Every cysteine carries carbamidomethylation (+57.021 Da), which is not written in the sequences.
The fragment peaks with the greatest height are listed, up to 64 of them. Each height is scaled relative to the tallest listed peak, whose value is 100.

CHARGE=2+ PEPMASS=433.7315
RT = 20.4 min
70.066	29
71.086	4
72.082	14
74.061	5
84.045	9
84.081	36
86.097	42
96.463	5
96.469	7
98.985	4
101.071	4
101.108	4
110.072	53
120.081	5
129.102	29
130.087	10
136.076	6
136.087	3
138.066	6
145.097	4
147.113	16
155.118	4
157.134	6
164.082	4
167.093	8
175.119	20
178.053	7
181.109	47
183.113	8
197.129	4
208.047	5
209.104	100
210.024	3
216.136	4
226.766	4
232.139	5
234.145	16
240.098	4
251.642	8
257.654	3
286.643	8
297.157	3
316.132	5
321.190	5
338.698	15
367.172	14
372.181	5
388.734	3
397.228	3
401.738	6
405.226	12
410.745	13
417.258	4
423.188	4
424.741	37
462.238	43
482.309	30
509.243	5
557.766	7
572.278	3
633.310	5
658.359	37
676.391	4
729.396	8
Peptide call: HAPVPMSK (confidence 99%)
Elemental formula: C38H63N11O10S
Calculated mass: 865.4480 Da
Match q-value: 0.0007
Protein match: Eukaryotic translation initiation factor 3 subunit B (WBGene00112199, A0A2A6B5R1)
Peak assignments: 70.066 immonium P | 72.082 immonium V | 84.081 immonium K-NH3 | 101.108 immonium K | 110.072 immonium H | 129.102 y1-H2O | 130.087 y1-NH3 | 147.113 y1 | 181.109 a2 | 197.129 int PV | 209.104 b2 | 216.136 y2-H2O | 234.145 y2 | 251.642 b5^2 | 316.132 int PMS | 405.226 b4 | 462.238 y4 | 658.359 y6 | 729.396 y7

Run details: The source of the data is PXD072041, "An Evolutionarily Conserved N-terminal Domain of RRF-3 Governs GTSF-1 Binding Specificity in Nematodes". The study's record names Caenorhabditis briggsae and Pristionchus pacificus. Sample details: material: whole animals (gravid adults); genotype: wild type; treatment: IgG control (rabbit IgG); time: adult; extract: immunoprecipitation. Cleavage enzyme: trypsin. For these measurements the instrument was Q Exactive Plus and fragmentation was done by HCD.